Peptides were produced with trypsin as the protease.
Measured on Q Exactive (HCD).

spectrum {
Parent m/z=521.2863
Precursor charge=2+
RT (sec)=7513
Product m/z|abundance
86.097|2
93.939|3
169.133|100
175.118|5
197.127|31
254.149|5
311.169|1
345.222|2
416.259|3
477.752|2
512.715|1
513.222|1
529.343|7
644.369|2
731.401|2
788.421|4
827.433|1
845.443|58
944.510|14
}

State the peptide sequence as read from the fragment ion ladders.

Charge 2+ and m/z 521.2863 put the neutral mass of the precursor at 1040.558 Da.

y fragments, read from the C-terminus, starting with one water and one proton (19.018):
y1 175.118: +156.100 = R
y3 345.222: +170.104 = possibly A + V, or G + L/I
y4 416.259: +71.037 = A
y5 529.343: +113.084 = L/I
y6 644.369: +115.026 = D
y7 731.401: +87.032 = S
y8 788.421: +57.020 = G
y9 845.443: +57.022 = G
y10 944.510: +99.067 = V
From the last y ion to the intact peptide (MH+): 97.06 = P

b-ion ladder, read starting at the N-terminus, from a single proton (1.007):
b2 197.127: +196.120 = possibly P + V
b3 254.149: +57.022 = G
b4 311.169: +57.020 = G
b6 513.222: +202.053 = possibly D + S

These steps get as far as PVGGSDLA{170.104}R, leaving the gaps open. L = Leu or Ile.

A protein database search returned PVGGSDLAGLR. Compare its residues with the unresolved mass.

170.104: GL, 170.106 by calculation
The peptide's calculated mass is 1040.561 Da.

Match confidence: very high, 99%
Marked peaks: 169.133 [a2]; 845.443 [y9]; 197.127 [b2]; 944.510 [y10]; 529.343 [y5]; 254.149 [b3]; 175.118 [y1]; 788.421 [y8]; 416.259 [y4]; 731.401 [y7]; 644.369 [y6]; 345.222 [y3]; 86.097 [imm L/I]; 311.169 [b4]; 513.222 [b6]; 827.433 [y9-H2O]